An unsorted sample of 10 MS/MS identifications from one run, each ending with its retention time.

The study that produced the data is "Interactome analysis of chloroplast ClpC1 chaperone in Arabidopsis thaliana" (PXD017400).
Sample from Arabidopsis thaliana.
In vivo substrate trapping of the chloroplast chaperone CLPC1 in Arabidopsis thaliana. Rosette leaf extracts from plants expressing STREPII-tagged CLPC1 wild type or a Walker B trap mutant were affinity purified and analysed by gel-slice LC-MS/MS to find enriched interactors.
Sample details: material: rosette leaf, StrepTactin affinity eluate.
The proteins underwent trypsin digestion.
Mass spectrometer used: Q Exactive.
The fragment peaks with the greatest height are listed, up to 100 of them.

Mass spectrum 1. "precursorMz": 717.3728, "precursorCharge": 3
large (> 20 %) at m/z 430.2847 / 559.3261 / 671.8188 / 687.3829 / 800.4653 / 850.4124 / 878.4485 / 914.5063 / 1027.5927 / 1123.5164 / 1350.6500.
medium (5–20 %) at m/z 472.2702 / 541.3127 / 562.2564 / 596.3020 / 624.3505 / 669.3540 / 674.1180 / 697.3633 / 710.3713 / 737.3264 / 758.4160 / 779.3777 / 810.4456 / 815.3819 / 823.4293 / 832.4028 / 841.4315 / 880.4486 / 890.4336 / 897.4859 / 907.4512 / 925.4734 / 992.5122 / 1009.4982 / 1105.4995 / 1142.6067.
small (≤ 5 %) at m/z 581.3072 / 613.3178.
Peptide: MKENSFLGTDINLQELAAR (99%)
Ions assigned:
m/z 430.28: y4
m/z 541.31: y5-H2O
m/z 559.33: y5
m/z 562.26: b10^2+
m/z 687.38: y6
m/z 737.33: b6
m/z 800.47: y7
m/z 832.40: b7-H2O
m/z 850.41: b7
m/z 897.49: y8-NH3
m/z 907.45: b8
m/z 914.51: y8
m/z 1027.59: y9
m/z 1105.50: b10-H2O
m/z 1123.52: b10
m/z 1142.61: y10
m/z 1350.65: b12
Elution time: 36.4 minutes

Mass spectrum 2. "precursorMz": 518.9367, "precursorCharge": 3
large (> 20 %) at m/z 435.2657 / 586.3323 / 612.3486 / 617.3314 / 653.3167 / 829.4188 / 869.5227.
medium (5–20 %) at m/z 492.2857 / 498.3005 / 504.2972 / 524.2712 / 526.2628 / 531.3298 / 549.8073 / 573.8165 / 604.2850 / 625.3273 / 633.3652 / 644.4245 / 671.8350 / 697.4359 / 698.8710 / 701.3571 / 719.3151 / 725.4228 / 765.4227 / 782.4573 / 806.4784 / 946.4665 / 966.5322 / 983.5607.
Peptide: SAYSYNPQIKDLR (99%)
Ions assigned:
m/z 435.27: y7^2+
m/z 492.29: y8^2+
m/z 531.33: y4
m/z 573.82: y9^2+
m/z 617.33: y10^2+
m/z 698.87: y11^2+
m/z 869.52: y7
m/z 966.53: y8-NH3
m/z 983.56: y8
Elution time: 23.8 minutes

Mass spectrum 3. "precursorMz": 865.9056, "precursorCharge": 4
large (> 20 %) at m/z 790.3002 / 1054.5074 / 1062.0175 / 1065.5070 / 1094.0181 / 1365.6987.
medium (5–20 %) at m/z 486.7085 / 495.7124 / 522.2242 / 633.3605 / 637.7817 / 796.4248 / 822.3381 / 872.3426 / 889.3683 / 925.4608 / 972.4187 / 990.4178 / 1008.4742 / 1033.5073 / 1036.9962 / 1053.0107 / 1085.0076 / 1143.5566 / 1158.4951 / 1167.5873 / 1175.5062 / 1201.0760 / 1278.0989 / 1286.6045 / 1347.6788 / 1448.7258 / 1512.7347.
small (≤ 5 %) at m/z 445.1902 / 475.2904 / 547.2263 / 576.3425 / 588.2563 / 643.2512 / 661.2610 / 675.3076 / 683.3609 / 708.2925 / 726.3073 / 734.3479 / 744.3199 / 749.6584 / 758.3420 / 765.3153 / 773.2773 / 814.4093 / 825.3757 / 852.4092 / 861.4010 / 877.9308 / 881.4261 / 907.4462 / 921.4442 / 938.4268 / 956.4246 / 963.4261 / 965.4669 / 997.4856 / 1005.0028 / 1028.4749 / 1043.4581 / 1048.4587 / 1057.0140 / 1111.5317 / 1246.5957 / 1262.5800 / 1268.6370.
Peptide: M(+15.99)VGENNEVTANVGGGSSSNKM(+15.99)PTLEEYGTNLTK (99%)
Ions assigned:
m/z 475.29: y4
m/z 547.23: b5
m/z 576.34: y5
m/z 633.36: y6
m/z 643.25: b6-H2O
m/z 661.26: b6
m/z 683.36: y12^2+
m/z 726.31: b7-CH4SO
m/z 773.28: b7-NH3
m/z 790.30: b7
m/z 796.42: y7
m/z 825.38: b8-CH4SO
m/z 861.40: prec-H2O^4+
m/z 872.34: b8-NH3
m/z 877.93: y15^2+
m/z 889.37: b8
m/z 907.45: y8-H2O
m/z 921.44: y16^2+
m/z 925.46: y8
m/z 972.42: b9-H2O
m/z 990.42: b9
m/z 1005.00: y19-CH4SO^2+
m/z 1008.47: y18^2+
m/z 1028.47: y19-NH3^2+
m/z 1033.51: y20-CH4SO^2+
m/z 1037.00: y19^2+
m/z 1043.46: b10-H2O
m/z 1048.46: b21^2+
m/z 1054.51: y9
m/z 1062.02: y21-CH4SO^2+
m/z 1065.51: y20^2+
m/z 1085.01: y21-H2O^2+
m/z 1094.02: y21^2+
m/z 1143.56: y22^2+
m/z 1158.50: b11-NH3
m/z 1167.59: y10
m/z 1175.51: b11
m/z 1268.64: y11
m/z 1278.10: y25-NH3^2+
m/z 1286.60: y25^2+
m/z 1347.68: y12-H2O
m/z 1365.70: y12
m/z 1448.73: y13-CH4SO
m/z 1512.73: y13
Elution time: 28.2 minutes

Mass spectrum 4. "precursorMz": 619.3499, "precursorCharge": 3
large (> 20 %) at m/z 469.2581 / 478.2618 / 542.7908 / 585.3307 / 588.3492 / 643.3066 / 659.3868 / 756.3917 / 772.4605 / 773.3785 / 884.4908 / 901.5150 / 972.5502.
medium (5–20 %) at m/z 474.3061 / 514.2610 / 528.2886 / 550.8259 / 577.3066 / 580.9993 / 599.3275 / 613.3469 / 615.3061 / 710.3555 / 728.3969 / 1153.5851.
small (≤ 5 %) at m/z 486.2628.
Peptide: DREIELKAEIANVLSR (99%)
Ions assigned:
m/z 469.26: b8-H2O^2+
m/z 474.31: y4
m/z 478.26: b8^2+
m/z 514.26: b4
m/z 542.79: b9^2+
m/z 550.83: y10^2+
m/z 588.35: y5
m/z 599.33: b10^2+
m/z 613.35: prec-H2O^3+
m/z 643.31: b5
m/z 659.39: y6
m/z 728.40: a6
m/z 756.39: b6
m/z 772.46: y7
m/z 884.49: b7
m/z 901.52: y8
m/z 972.55: y9
Elution time: 34.6 minutes

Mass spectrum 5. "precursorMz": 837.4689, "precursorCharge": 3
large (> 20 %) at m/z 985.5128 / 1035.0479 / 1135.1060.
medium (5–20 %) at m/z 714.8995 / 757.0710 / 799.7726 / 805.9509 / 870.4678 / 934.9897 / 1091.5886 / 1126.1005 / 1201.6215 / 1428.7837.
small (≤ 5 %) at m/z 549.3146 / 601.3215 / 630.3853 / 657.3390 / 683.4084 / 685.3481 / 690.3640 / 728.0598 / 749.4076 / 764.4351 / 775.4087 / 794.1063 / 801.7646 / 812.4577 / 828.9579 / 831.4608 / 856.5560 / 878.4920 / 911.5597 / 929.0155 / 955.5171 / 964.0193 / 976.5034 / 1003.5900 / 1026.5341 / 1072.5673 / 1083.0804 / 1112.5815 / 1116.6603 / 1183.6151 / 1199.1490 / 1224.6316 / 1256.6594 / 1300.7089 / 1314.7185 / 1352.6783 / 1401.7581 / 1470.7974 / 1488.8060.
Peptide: IKSLVTEELKQYFRPEFLNR (99%)
Ions assigned:
m/z 549.31: y4
m/z 685.35: y10^2+
m/z 728.06: y17^3+
m/z 749.41: y11^2+
m/z 757.07: y18^3+
m/z 775.41: y6
m/z 799.77: y19^3+
m/z 805.95: y12^2+
m/z 831.46: prec-H2O^3+
m/z 870.47: y13^2+
m/z 934.99: y14^2+
m/z 976.50: y15-H2O^2+
m/z 985.51: y15^2+
m/z 1026.53: y16-NH3^2+
m/z 1035.05: y16^2+
m/z 1083.08: y17-NH3^2+
m/z 1091.59: y17^2+
m/z 1126.10: y18-H2O^2+
m/z 1135.11: y18^2+
m/z 1199.15: y19^2+
m/z 1224.63: y9-NH3
m/z 1352.68: y10-NH3
Elution time: 36.8 minutes

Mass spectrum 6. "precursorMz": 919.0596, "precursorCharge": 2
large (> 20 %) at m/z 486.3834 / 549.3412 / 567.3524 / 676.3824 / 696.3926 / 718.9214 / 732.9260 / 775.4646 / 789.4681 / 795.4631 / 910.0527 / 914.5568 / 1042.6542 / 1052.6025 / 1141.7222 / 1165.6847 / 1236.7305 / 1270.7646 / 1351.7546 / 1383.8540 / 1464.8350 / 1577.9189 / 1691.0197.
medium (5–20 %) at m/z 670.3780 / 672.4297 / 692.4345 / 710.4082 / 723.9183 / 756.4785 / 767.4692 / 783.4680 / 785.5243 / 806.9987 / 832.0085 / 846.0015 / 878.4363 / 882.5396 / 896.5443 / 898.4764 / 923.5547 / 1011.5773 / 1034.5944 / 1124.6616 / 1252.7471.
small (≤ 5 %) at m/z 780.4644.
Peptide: (-17.03)-QLTKLEVKEIADILLK (99%)
Ions assigned:
m/z 549.34: b5-H2O
m/z 567.35: b5
m/z 672.43: y6
m/z 676.38: b12^2+
m/z 692.43: y12^2+
m/z 696.39: b6
m/z 723.92: b13-H2O^2+
m/z 732.93: b13^2+
m/z 756.48: y13^2+
m/z 767.47: a7
m/z 780.46: b14-H2O^2+
m/z 785.52: y7
m/z 789.47: b14^2+
m/z 795.46: b7
m/z 807.00: y14^2+
m/z 846.00: b15^2+
m/z 896.54: y8-H2O
m/z 910.05: prec-H2O^2+
m/z 914.56: y8
m/z 923.55: b8
m/z 1034.59: b9-H2O
m/z 1042.65: y9
m/z 1052.60: b9
m/z 1141.72: y10
m/z 1165.68: b10
m/z 1236.73: b11
m/z 1252.75: y11-H2O
m/z 1270.76: y11
m/z 1351.75: b12
m/z 1383.85: y12
m/z 1464.84: b13
m/z 1577.92: b14
m/z 1691.02: b15
Elution time: 45.9 minutes

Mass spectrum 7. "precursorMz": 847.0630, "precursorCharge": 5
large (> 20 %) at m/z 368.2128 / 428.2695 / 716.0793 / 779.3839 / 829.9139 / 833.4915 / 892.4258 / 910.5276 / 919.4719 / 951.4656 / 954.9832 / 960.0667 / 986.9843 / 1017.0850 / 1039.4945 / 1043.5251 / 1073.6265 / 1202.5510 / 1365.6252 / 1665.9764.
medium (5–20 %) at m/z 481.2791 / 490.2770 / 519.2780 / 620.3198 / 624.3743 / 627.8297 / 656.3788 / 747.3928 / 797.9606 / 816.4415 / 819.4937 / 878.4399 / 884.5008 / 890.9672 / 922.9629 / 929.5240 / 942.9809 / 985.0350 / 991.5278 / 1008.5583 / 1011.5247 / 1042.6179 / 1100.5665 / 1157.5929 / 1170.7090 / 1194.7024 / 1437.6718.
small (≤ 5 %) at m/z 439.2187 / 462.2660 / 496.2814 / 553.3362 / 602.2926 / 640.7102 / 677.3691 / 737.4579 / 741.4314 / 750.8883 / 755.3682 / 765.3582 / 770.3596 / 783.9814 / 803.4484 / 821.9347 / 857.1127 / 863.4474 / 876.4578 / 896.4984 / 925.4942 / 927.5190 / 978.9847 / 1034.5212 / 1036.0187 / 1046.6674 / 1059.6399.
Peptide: GPNHLTPVILKPDVIAPGVNILAGWTGM(+15.99)VGPTDLDIDPRR (99%)
Ions assigned:
m/z 428.27: y3
m/z 481.28: int(PGVNI)
m/z 496.28: int(PDVIA)
m/z 620.32: b6
m/z 627.83: y11^2+
m/z 656.38: y5
m/z 677.37: y12^2+
m/z 716.08: b21^3+
m/z 741.43: b14^2+
m/z 747.39: y14-CH4SO^2+
m/z 750.89: y13^2+
m/z 779.38: y14^2+
m/z 797.96: b15^2+
m/z 816.44: b8
m/z 829.91: y15^2+
m/z 833.49: b16^2+
m/z 884.50: y7
m/z 910.53: b18^2+
m/z 919.47: y17-CH4SO^2+
m/z 922.96: y16^2+
m/z 929.52: b9
m/z 951.47: y17^2+
m/z 954.98: y18-CH4SO^2+
m/z 960.07: b19^2+
m/z 986.98: y18^2+
m/z 1008.56: b20-NH3^2+
m/z 1011.52: y19-CH4SO^2+
m/z 1017.09: b20^2+
m/z 1034.52: y19-H2O^2+
m/z 1042.62: b10
m/z 1043.53: y19^2+
m/z 1073.63: b21^2+
m/z 1100.57: y9
m/z 1170.71: b11
m/z 1665.98: b16
Likely co-fragmented peptide: ALAAYYFGSEEAMIR, 2+, precursor 846.41. Ions: y8 892.43, y9 1039.49, y10 1202.55, y11 1365.63
Elution time: 43.0 minutes

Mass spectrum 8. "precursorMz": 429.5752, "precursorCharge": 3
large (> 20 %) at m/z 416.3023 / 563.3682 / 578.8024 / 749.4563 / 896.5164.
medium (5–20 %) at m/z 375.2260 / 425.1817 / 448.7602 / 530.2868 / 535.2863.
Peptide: LNYFWFLKR (99%)
Ions assigned:
m/z 375.23: y5^2+
m/z 416.30: y3
m/z 425.18: int(NYF)
m/z 448.76: y6^2+
m/z 530.29: y7^2+
m/z 563.37: y4
m/z 578.80: y8-NH3^2+
m/z 749.46: y5
m/z 896.52: y6
Elution time: 38.4 minutes

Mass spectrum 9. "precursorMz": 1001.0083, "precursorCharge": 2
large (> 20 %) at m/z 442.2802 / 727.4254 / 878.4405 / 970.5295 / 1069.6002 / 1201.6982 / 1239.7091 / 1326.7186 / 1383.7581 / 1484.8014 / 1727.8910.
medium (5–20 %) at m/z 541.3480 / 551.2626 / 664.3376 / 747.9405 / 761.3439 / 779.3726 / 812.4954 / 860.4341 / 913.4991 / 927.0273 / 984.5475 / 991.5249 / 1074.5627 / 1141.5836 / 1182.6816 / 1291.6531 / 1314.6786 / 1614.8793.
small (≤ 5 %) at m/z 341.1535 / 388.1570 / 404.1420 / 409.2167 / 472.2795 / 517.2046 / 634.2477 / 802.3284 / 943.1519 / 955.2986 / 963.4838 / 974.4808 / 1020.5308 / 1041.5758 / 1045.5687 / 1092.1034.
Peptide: LC(+57.02)NETGSGLVGWWVGLPR (99%)
Ions assigned:
m/z 442.28: y4
m/z 517.20: b4
m/z 541.35: y5
m/z 727.43: y6
m/z 913.50: y7
m/z 970.53: y8
m/z 1069.60: y9
m/z 1182.68: y10
m/z 1239.71: y11
m/z 1326.72: y12
m/z 1383.76: y13
m/z 1484.80: y14
m/z 1727.89: y16
Elution time: 43.7 minutes

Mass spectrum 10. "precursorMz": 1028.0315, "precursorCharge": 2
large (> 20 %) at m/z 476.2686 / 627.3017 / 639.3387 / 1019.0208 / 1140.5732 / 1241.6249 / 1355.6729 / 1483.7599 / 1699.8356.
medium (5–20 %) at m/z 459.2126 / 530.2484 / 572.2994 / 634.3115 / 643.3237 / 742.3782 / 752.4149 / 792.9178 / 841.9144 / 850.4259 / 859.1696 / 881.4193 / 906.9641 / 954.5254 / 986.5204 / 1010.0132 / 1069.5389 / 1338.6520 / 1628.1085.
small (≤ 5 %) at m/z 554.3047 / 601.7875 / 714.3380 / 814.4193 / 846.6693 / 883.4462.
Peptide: ELIDTKNTADTTIYSIEK (99%)
Ions assigned:
m/z 476.27: y4
m/z 572.30: b5
m/z 601.79: b11^2+
m/z 639.34: y5
m/z 643.32: b12-H2O^2+
m/z 742.38: y13^2+
m/z 752.41: y6
m/z 792.92: y14^2+
m/z 814.42: b7
m/z 841.91: y15-NH3^2+
m/z 850.43: y15^2+
m/z 906.96: y16^2+
m/z 954.53: y8
m/z 986.52: b9
m/z 1019.02: prec-H2O^2+
m/z 1069.54: y9
m/z 1140.57: y10
m/z 1241.62: y11
m/z 1338.65: y12-NH3
m/z 1355.67: y12
m/z 1483.76: y13
m/z 1699.84: y15
Elution time: 29.4 minutes